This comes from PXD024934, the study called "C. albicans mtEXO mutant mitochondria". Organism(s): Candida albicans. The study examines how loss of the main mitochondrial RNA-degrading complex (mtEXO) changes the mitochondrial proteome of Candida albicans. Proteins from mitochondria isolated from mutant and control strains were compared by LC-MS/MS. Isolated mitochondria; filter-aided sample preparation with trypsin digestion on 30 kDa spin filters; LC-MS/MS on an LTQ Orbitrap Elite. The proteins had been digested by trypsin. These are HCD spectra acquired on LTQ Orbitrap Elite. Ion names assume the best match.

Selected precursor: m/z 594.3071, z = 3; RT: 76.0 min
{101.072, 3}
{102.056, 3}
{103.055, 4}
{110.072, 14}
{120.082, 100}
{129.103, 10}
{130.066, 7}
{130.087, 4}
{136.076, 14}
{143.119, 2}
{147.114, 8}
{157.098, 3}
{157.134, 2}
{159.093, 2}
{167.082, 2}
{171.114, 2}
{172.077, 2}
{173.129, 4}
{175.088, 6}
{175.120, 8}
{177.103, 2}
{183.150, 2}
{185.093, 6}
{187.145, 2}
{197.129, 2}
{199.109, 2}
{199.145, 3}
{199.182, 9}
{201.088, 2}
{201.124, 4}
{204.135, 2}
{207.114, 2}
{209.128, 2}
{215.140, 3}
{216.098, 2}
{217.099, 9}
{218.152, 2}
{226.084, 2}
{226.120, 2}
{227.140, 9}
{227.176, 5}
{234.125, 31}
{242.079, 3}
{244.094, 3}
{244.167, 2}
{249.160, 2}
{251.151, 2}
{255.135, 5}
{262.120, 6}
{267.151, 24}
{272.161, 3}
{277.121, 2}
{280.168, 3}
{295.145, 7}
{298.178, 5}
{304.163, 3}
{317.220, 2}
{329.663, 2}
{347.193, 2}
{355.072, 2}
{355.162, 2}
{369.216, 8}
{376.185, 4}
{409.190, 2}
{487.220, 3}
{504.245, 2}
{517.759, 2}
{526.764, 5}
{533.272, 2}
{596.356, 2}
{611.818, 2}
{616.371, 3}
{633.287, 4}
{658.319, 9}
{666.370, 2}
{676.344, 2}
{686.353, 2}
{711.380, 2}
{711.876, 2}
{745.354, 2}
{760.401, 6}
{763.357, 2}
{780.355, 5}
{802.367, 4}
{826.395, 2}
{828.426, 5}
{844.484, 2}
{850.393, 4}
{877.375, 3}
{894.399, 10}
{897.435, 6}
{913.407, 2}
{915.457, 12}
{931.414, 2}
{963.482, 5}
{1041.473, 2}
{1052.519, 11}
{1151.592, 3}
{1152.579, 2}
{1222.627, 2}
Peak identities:
ion	m/z
y1 +R	175.120
y2 +E	304.163
y5 +PQE	658.319
y5++	329.663
y7 +GL	828.426
y8 +S	915.457
y9 +H	1052.519
y9++	526.764
y10 +V	1151.592
y11 +A	1222.627
y11++	611.818
y13++ +SI	711.876
y14++ +P	760.401
b2 +NF	262.120
y9-H2O++	517.759
b7-H2O	711.380
a2	234.125
internal-AV-CO	143.119
internal-PS-CO	157.098
internal-PS-H2O	167.082
internal-AV	171.114
internal-SI-CO	173.129
internal-PS	185.093
internal-SI	201.124
internal-PQ	226.120
internal-SIA	272.161
internal-PSI-H2O	280.168
internal-PSI	298.178
internal-PQE	355.162
internal-PSIA	369.216
Imm-Q	101.072
Imm-E	102.056
Imm-H	110.072
Imm-F	120.082
Candidates:
#1 NFPSIAVHSGLPQEER 0.99
PTMs: none
Precursor error: +5.1 ppm
Backbone bonds with an ion: 10 of 15
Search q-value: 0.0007
Organism: Candida albicans
Cleavage: one end was not made by the enzyme